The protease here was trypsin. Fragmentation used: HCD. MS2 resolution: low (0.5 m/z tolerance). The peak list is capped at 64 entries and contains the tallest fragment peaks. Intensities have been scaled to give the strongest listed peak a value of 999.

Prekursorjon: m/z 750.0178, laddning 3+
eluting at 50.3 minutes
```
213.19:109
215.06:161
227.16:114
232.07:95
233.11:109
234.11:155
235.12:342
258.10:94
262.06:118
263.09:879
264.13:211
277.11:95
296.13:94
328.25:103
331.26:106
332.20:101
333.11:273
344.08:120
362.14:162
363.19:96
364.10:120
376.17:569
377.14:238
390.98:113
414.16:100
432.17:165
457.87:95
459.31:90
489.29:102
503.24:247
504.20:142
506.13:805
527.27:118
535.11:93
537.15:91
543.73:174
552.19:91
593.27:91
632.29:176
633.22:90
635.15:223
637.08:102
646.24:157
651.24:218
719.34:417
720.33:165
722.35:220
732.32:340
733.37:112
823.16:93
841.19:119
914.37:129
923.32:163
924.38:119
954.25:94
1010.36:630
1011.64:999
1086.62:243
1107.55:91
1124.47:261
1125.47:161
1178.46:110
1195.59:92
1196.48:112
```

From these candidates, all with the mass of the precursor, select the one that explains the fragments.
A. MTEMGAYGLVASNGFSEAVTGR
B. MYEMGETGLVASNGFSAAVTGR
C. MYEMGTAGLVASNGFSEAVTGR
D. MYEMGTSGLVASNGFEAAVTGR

Pick A, MTEMGAYGLVASNGFSEAVTGR. Tally of matched b and y ions: 14 for A, 5 for B, 12 for C and 4 for D.

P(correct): 99%
Ion assignments: 215.06 b2-H2O+ or y2-NH3+, 232.07 y2+, 233.11 b2+, 333.11 y3+, 344.08 b3-H2O+, 362.14 b3+, 414.16 y4-H2O+, 432.17 y4+, 503.24 y5+, 632.29 y6+, 633.22 y6+ isotope, 719.34 y7+, 720.33 y7+ isotope, 841.19 b8+, 923.32 y9+, 924.38 y9+ isotope, 1124.47 y11+ or b11+, 1178.46 y12-NH3+, 1195.59 y12+